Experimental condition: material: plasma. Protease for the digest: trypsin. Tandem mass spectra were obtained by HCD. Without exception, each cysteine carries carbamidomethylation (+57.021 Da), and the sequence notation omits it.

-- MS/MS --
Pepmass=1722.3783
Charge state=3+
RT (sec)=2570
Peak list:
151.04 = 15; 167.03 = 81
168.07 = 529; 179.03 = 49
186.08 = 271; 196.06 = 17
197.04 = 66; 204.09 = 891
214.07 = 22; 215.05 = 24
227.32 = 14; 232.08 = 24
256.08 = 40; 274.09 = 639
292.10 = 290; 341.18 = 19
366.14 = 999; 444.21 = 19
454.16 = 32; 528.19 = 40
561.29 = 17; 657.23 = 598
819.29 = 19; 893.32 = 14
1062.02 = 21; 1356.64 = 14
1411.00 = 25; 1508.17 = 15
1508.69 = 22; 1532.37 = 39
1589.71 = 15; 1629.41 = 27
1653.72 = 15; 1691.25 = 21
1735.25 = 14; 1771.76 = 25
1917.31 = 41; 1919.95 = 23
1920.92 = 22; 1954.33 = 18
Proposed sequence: not identified
Precursor neutral mass: 5164.113 Da